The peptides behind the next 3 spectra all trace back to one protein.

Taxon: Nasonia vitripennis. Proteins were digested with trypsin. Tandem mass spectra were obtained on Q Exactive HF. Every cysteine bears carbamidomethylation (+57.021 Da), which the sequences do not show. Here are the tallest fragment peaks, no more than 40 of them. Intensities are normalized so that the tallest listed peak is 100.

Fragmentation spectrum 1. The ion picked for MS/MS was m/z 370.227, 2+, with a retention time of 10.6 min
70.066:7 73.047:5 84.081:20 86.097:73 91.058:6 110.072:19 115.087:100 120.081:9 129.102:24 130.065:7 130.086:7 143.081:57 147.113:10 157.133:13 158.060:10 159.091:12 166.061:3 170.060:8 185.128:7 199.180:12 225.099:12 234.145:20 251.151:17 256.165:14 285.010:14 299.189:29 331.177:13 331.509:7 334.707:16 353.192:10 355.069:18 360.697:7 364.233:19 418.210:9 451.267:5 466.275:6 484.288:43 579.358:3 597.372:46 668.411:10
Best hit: AALIHSK, almost certain
Labelled peaks: 84.081 is immonium K-NH3; 86.097 is immonium L/I; 110.072 is immonium H; 115.087 is a2; 129.102 is y1-H2O; 130.086 is y1-NH3; 143.081 is b2; 147.113 is y1; 157.133 is internal-AL-CO; 185.128 is internal-AL; 225.099 is internal-HS; 234.145 is y2; 251.151 is internal-IH; 256.165 is b3; 299.189 is y5(2+); 334.707 is y6(2+); 353.192 is y3-H2O; 364.233 is internal-LIH; 451.267 is internal-LIHS; 466.275 is y4-H2O; 484.288 is y4; 579.358 is y5-H2O; 597.372 is y5; 668.411 is y6

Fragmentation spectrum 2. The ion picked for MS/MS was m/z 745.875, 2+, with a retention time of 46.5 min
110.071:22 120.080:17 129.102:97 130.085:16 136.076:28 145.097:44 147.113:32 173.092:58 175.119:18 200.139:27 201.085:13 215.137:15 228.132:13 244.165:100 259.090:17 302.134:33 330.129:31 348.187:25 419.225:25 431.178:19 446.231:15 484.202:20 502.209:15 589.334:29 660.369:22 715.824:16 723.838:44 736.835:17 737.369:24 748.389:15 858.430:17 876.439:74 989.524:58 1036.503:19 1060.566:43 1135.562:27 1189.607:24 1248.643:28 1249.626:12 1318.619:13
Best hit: TAEEALESAGLASNK, highly likely
Labelled peaks: 129.102 is y1-H2O; 130.085 is y1-NH3; 145.097 is a2; 147.113 is y1; 173.092 is b2; 201.085 is internal-AE; 259.090 is internal-EE; 302.134 is b3; 330.129 is internal-AEE; 348.187 is y3; 419.225 is y4; 431.178 is b4; 484.202 is b5-H2O; 502.209 is b5; 589.334 is y6; 660.369 is y7; 858.430 is y9-H2O; 876.439 is y9; 989.524 is y10; 1060.566 is y11; 1189.607 is y12

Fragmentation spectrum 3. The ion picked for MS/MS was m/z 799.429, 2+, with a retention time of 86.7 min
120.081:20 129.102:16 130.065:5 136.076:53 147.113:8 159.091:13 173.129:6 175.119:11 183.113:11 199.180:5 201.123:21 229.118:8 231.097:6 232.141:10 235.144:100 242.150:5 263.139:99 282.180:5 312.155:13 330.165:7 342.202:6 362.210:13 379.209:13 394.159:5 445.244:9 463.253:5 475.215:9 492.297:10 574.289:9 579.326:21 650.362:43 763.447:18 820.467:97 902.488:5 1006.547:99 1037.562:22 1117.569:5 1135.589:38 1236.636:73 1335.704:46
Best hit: YVVTEWGIASLFGR, highly likely
Labelled peaks: 120.081 is immonium F; 136.076 is immonium Y; 159.091 is immonium W; 173.129 is internal-VT-CO; 175.119 is y1; 183.113 is internal-VT-H2O; 201.123 is internal-VT; 231.097 is internal-TE; 232.141 is y2; 235.144 is a2; 242.150 is internal-GIA; 263.139 is b2; 312.155 is internal-VTE-H2O; 330.165 is internal-VTE; 362.210 is b3; 379.209 is y3; 445.244 is b4-H2O; 463.253 is b4; 492.297 is y4; 574.289 is b5-H2O; 579.326 is y5; 650.362 is y6; 763.447 is y7; 820.467 is y8; 1006.547 is y9; 1117.569 is y10-H2O; 1135.589 is y10; 1236.636 is y11; 1335.704 is y12

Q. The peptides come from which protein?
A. Acetyl-CoA hydrolase (A0A7M7QU47).

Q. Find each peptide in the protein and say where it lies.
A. TAEEALESAGLASNK (50-64), AALIHSK (184-190), YVVTEWGIASLFGR (430-443).

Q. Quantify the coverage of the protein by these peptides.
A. Residue count: 36 covered of 481 total (7%).